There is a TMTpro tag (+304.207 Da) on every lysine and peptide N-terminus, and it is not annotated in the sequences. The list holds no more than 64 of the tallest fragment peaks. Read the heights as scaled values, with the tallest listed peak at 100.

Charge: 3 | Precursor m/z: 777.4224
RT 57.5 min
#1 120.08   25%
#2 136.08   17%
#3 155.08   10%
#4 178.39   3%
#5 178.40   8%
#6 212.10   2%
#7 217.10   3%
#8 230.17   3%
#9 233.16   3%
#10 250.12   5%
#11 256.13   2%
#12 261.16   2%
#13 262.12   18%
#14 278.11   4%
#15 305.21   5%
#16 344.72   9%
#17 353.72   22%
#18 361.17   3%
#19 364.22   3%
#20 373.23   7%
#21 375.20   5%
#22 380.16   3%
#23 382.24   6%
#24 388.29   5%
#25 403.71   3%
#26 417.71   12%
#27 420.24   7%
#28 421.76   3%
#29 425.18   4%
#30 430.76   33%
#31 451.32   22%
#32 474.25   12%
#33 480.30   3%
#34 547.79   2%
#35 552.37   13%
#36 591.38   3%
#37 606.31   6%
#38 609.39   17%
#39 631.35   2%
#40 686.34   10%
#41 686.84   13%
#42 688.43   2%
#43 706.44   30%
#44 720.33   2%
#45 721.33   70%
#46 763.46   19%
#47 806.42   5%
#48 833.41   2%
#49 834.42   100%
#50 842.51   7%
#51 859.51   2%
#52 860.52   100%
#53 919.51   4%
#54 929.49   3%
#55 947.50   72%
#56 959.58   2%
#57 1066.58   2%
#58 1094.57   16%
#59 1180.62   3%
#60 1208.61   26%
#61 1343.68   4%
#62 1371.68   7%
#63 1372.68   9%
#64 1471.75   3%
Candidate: DGEDIIFNYVPGPGTK, almost certain
Mods: only the fixed ones
Theoretical neutral mass: 2329.2451 Da
Mass error: +0.1 ppm
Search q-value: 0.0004
Neutral mass: 2329.245 Da
Order not fixed by the main ion series: G2-E3
Peak identities: imm F (120.08), imm Y (136.08), internal PG (155.08), internal GPG (212.10), internal IF-CO (233.16), internal NY-CO (250.12), internal PGT (256.13), internal IF (261.16), internal FN (262.12), internal NY (278.11), intact tag (305.21), y4-H2O²⁺ (344.72), y4²⁺ (353.72), y5-H2O²⁺ (373.23), internal IFN (375.20), y5²⁺ (382.24), b1 (420.24), y6-H2O²⁺ (421.76), internal FNY (425.18), y6²⁺ (430.76), y1 (451.32), y7²⁺ (480.30), y2 (552.37), y3-H2O (591.38), b3 (606.31), y3 (609.39), y4-H2O (688.43), y4 (706.44), b4 (721.33), y5 (763.46), a5 (806.42), b5 (834.42), y6-H2O (842.51), y6 (860.52), a6 (919.51), b6-H2O (929.49), b6 (947.50), y7 (959.58), a7 (1066.58), b7 (1094.57), a8 (1180.62), b8 (1208.61), a9 (1343.68), b9 (1371.68), b9 isotope (1372.68)

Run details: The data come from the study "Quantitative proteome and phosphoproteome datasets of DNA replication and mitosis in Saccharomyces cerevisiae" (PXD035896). Sample from Saccharomyces cerevisiae. Sample details: strain: W303; material: cells; genotype: wild type; medium: YEPD (yeast extract, peptone, glucose); method: TMT isobaric labelling. Protease for the digest: trypsin. Ions fragmented via HCD.